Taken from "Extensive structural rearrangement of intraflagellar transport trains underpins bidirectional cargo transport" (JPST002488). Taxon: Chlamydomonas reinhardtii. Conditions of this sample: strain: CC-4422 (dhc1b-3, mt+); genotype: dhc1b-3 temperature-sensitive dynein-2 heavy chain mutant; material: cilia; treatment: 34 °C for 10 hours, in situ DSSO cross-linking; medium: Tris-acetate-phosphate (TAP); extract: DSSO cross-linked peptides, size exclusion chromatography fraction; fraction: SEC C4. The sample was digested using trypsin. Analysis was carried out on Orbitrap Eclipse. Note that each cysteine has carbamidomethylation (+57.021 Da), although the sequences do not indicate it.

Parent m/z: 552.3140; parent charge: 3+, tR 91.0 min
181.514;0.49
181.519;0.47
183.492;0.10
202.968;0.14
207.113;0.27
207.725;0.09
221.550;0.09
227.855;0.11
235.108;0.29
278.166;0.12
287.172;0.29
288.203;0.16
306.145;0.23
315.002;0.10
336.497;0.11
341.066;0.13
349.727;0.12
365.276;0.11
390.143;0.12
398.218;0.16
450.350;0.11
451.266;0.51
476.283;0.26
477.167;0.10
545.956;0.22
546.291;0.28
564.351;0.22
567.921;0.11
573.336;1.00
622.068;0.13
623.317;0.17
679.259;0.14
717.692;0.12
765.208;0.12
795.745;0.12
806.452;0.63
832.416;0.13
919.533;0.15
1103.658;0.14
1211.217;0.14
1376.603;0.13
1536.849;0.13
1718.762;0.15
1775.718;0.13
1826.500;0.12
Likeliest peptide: AYAVFALINQLYIR (99%)
Modified residues: none
Matched intensity: 30%
Source protein: Uncharacterized protein (CHLRE_11g467611v5, A0A2K3D7F6)
Location: 237-250
Taxon: Chlamydomonas reinhardtii
Ions assigned: y6 806.452; y3 451.266; b2 235.108; a2 207.113; b3 306.145; y4 564.351; b6 623.317; y2 288.203; y7 919.533; y9 1103.658